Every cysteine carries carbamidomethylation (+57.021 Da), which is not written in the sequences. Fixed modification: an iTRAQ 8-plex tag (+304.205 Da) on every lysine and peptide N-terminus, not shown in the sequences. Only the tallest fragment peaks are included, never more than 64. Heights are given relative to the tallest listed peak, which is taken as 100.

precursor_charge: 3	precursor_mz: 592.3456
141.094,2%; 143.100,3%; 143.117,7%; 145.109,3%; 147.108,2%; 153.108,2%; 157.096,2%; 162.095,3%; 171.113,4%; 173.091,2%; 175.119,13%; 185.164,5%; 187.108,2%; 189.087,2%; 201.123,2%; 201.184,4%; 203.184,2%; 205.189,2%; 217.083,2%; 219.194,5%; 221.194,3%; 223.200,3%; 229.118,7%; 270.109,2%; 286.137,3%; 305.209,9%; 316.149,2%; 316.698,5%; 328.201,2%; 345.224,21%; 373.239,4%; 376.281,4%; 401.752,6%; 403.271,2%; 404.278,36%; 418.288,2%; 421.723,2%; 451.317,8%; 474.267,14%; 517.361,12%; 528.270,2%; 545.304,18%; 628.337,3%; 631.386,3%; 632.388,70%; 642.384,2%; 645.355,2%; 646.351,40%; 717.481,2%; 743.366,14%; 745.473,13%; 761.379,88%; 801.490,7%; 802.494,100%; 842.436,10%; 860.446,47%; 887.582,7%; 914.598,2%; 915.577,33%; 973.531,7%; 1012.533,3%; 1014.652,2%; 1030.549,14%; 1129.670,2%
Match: VLDLGLVDTAEGLR (confidence 0.99)
Elemental formula: C71[13C]7H135N20[15N]O25; Precursor error: +0.4 ppm; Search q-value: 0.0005; Protein match: Protein kinase domain-containing protein (PTTT1_LOCUS23417, A0A8J9SW98); Protein positions: 25-38; Protein's organism: Phaeodactylum tricornutum; Precursor neutral mass: 1774.015 Da; Residues whose order the peaks leave open: G12-L13
Peak annotations: 175.119 y1 | 345.224 y3 | 474.267 y4 | 545.304 y5 | 646.351 y6 | 761.379 y7 | 860.446 y8 | 973.531 y9 | 1030.549 y10 | 404.278 b1 | 517.361 b2 | 632.388 b3 | 745.473 b4 | 802.494 b5 | 915.577 b6 | 1014.652 b7 | 1129.670 b8 | 328.201 y3-NH3 | 528.270 y5-NH3 | 628.337 y6-H2O | 743.366 y7-H2O | 842.436 y8-H2O | 421.723 y8-H2O++ | 1012.533 y10-H2O | 376.281 a1 | 717.481 a4 | 887.582 a6 | 143.117 int(LG-CO) | 171.113 int(LG) | 173.091 int(TA) | 189.087 int(DT-CO) | 201.123 int(LD-CO) | 217.083 int(DT) | 229.118 int(LD) | 286.137 int(DLG) | 316.149 int(VDT)

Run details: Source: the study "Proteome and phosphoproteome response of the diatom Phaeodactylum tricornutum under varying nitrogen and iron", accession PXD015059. Taxonomy: Phaeodactylum tricornutum. Recorded for this sample: material: cells. The proteins were cleaved with trypsin. Acquisition was done on LTQ Orbitrap Velos.